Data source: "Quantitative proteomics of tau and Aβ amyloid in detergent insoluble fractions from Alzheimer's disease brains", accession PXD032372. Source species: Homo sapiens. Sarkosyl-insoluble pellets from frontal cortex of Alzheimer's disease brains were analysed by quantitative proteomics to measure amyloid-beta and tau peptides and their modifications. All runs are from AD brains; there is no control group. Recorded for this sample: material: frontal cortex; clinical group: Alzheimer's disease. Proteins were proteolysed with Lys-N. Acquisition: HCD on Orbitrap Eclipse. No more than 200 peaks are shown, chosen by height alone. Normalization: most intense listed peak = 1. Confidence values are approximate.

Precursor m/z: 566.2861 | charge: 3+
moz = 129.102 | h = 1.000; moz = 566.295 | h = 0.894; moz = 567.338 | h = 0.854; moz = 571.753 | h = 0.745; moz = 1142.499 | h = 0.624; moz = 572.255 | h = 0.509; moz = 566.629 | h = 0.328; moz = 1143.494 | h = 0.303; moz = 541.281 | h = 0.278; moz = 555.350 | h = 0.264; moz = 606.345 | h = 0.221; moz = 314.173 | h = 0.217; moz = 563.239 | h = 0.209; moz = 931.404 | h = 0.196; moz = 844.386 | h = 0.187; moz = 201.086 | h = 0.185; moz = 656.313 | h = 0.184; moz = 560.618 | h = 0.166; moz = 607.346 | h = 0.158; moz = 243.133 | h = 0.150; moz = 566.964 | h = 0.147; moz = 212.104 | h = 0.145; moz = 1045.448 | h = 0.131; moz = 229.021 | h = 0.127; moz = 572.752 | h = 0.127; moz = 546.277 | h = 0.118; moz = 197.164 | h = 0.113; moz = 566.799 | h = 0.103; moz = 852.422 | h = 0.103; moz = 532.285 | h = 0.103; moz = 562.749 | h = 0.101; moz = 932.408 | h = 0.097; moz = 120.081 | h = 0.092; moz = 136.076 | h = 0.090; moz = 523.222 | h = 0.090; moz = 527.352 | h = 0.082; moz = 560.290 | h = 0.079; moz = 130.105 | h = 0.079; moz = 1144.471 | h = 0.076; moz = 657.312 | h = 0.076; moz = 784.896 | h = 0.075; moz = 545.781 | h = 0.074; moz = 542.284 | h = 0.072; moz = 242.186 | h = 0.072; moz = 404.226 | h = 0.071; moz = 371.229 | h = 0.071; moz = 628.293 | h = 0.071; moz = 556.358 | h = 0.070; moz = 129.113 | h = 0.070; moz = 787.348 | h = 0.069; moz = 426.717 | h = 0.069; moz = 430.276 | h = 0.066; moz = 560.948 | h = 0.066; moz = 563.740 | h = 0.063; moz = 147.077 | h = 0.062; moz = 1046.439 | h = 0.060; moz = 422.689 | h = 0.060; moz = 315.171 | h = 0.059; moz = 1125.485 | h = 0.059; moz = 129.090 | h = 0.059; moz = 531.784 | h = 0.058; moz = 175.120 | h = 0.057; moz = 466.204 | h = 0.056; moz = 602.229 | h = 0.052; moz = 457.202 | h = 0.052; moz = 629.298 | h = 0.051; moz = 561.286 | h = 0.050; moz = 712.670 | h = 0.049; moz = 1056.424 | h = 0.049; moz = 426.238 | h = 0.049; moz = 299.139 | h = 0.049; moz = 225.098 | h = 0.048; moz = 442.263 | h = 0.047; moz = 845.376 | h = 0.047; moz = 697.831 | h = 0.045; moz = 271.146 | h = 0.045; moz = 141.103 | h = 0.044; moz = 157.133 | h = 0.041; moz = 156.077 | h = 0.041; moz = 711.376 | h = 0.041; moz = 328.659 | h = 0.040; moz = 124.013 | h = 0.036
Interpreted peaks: 175.120 [y1 +R], 404.226 [y3 +TQ], 541.281 [y4 +H], 271.146 [y4++], 656.313 [y5 +D], 328.659 [y5++], 787.348 [y6 +M], 844.386 [y7 +G], 422.689 [y7++], 931.404 [y8 +S], 466.204 [y8++], 1045.448 [y9 +N], 523.222 [y9++], 1142.499 [y10 +P], 571.753 [y10++], 628.293 [y11++ +I], 242.186 [b2 +KL], 371.229 [b3 +E], 442.263 [b4 +A], 555.350 [b5 +I], 697.831 [b13++], 457.202 [y8-H2O++], 1125.485 [y10-NH3], 562.749 [y10-H2O++], 563.239 [y10-NH3++], 527.352 [a5], 560.290 [precursor-H2O+++], 560.618 [precursor-NH3+++], 201.086 [EA internal], 212.104 [PN internal], 243.133 [LE internal], 314.173 [LEA internal], 129.113 [imm(R)], 542.284 [y4 M+1], 556.358 [b5 M+1], 560.948 [precursor-NH3+++ M+1], 561.286 [precursor-NH3+++ M+2], 563.740 [y10-NH3++ M+1], 572.255 [y10++ M+1], 572.752 [y10++ M+2], 657.312 [y5 M+1], 932.408 [y8 M+1], 1143.494 [y10 M+1]
Call: KLEAIPNSGMDHTQR - firm
Elemental formula: C70H117N23O24S | Monoisotopic mass: 1695.8363 Da | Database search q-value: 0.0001 | Residues whose order the peaks leave open: K1-L2